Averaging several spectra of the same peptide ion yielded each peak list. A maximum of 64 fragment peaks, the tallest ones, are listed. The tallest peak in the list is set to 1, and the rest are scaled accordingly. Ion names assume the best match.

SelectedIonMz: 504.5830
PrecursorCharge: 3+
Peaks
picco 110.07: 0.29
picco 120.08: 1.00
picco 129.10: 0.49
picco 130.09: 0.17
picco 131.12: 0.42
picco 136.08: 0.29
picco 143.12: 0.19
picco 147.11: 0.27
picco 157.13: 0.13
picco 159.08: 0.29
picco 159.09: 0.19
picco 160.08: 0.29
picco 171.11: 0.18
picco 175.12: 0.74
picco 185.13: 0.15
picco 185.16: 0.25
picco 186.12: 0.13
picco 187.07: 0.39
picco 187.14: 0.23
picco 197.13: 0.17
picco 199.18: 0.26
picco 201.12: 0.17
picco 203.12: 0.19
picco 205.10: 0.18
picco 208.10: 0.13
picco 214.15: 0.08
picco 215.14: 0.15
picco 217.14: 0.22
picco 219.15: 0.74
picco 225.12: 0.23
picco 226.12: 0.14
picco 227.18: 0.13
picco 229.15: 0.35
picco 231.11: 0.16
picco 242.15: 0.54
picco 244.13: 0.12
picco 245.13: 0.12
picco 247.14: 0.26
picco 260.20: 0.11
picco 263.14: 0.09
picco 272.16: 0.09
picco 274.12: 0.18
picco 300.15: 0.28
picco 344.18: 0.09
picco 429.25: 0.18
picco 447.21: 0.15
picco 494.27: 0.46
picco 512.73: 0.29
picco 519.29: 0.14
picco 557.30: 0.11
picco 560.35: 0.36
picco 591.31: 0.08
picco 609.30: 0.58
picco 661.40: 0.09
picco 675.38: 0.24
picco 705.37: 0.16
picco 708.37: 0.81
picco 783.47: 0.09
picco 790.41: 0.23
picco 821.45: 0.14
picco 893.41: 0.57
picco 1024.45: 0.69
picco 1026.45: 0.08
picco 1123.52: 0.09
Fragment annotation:
| m/z | ion |
|---|---|
| 175.12 | y1 +R |
| 560.35 | y5 |
| 675.38 | y6 +D |
| 790.41 | y7 +D |
| 893.41 | y8 +C |
| 447.21 | y8²⁺ |
| 1024.45 | y9 +M |
| 512.73 | y9²⁺ |
| 1123.52 | y10 +V |
| 242.15 | b2 +IQ |
| 225.12 | b2-NH3 |
| 214.15 | a2 |
| 120.08 | imm(F) |
Call: IQFVMCDDGSLKR
Estimated probability: 0.99
Molecular formula: C64H106N18O20S2; Share of listed intensity explained: 31%; Bond coverage: 8 of 12; From protein: Recombination-associated protein RdgC (rdgC, P36767)

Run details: Taxonomy: Escherichia coli. How were the ions fragmented? By HCD.